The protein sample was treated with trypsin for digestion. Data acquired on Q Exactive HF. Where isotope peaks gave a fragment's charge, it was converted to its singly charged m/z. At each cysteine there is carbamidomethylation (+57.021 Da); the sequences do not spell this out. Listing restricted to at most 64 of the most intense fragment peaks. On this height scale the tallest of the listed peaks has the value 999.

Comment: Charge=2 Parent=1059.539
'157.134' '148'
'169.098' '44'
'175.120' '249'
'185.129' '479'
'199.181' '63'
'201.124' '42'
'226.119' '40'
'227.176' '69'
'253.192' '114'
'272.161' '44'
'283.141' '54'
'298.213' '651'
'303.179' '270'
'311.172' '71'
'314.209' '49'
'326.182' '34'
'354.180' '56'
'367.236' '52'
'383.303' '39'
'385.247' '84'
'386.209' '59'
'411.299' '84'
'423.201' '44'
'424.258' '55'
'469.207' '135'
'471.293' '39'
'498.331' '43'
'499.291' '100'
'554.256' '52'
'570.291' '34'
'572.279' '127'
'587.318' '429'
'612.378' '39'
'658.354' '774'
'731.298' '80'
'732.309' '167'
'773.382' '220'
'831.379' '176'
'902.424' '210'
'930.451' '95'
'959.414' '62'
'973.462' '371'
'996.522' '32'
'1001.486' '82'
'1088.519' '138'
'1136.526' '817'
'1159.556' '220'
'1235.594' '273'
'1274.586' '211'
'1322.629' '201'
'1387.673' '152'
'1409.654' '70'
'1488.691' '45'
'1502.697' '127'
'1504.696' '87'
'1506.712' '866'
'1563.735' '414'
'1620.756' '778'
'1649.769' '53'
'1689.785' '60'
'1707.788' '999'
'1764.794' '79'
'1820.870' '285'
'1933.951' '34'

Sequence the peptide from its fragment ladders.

The neutral mass of the precursor (m/z 1059.539, 2+) is 2117.063 Da.

From the C-terminus, the y series, with water plus one proton (19.018) as its origin:
y1 175.120: +156.102 = R
y? 587.318: +412.198 = residues left unassigned
y? 658.354: +71.036 = A
y? 773.382: +115.028 = D
y? 902.424: +129.042 = E
y? 973.462: +71.038 = A
y? 1136.526: +163.064 = Y
y? 1235.594: +99.068 = V
y? 1322.629: +87.035 = S
y? 1409.654: +87.025 = S
y? 1506.712: +97.058 = P
y? 1563.735: +57.023 = G
y? 1620.756: +57.021 = G
y? 1707.788: +87.032 = S
y? 1820.870: +113.082 = L/I
y? 1933.951: +113.081 = L/I
Difference between MH+ and the last y ion: 184.12 = a gap, perhaps A + L/I

With a proton (1.007) as the starting point, the b ladder from the N-terminus reads:
b2 185.129: +184.122 = a gap, perhaps A + L/I
b3 298.213: +113.084 = L/I
b4 411.299: +113.086 = L/I
b5 498.331: +87.032 = S
b? 612.378: +114.047 = possibly N, or G + G

The steps fix [gap 184.122]LLSGGPSSVYAEDA[gap 412.198]R, where a mass stands for residues that they leave open. Leu and Ile weigh the same, so both are written L.

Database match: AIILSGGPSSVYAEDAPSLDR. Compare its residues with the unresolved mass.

184.122 Da is AI, whose residues add up to 184.121.
412.198 Da is PSLD, whose residues add up to 412.196.
Its calculated mass is 2117.064 Da, and the precursor gives 2117.063.

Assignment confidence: very strong, 99%
Fragment ions: a2+ (157.134) | AP internal (169.098) | y1+ (175.120) | b2+ (185.129) | II-CO internal (199.181) | LS internal (201.124) | II internal (227.176) | b3+ (298.213) | ILS internal (314.209) | a4+ (383.303) | y3-NH3+ (386.209) | b4+ (411.299) | b5+ (498.331) | y5-NH3+ (570.291) | y5+ (587.318) | b7+ (612.378) | y6+ (658.354) | y7+ (773.382) | y8+ (902.424) | y9+ (973.462) | y10+ (1136.526) | y11+ (1235.594) | y12+ (1322.629) | y13+ (1409.654) | y14-H2O+ (1488.691) | y14+ (1506.712) | y15+ (1563.735) | y16+ (1620.756) | y17-H2O+ (1689.785) | y17+ (1707.788) | y18+ (1820.870) | y19+ (1933.951)